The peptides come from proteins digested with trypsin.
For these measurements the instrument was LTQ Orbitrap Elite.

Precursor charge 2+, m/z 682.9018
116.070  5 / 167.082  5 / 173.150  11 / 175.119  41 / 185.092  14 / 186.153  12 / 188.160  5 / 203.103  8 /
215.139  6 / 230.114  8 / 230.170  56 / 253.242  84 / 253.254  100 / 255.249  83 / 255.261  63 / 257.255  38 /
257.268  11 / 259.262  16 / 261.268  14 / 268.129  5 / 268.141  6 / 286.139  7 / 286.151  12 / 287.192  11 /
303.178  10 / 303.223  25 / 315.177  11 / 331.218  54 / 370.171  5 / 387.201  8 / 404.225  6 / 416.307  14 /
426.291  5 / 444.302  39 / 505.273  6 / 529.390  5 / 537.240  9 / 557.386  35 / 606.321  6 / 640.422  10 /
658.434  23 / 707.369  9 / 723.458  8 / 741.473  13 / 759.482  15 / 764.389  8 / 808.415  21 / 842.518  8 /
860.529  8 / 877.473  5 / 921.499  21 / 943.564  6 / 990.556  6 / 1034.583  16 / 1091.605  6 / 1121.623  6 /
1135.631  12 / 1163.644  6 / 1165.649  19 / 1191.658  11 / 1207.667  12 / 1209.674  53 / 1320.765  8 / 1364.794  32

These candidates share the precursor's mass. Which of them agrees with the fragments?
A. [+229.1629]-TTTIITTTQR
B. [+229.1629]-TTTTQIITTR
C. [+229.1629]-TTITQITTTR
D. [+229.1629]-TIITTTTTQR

D, that is, [+229.1629]-TIITTTTTQR.

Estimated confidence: 99%
Assigned peaks: y1 = 175.119; tag ion = 230.170; y2-NH3 = 286.151; y2 = 303.178; a1 = 303.223; b1 = 331.218; y3-NH3 = 387.201; y3 = 404.225; a2 = 416.307; b2-H2O = 426.291; b2 = 444.302; y4 = 505.273; a3 = 529.390; b3 = 557.386; y5 = 606.321; b4-H2O = 640.422; b4 = 658.434; y6 = 707.369; b5-H2O = 741.473; b5 = 759.482; y7 = 808.415; b6-H2O = 842.518; b6 = 860.529; y8 = 921.499; b7-H2O = 943.564; y9 = 1034.583; prec = 1364.794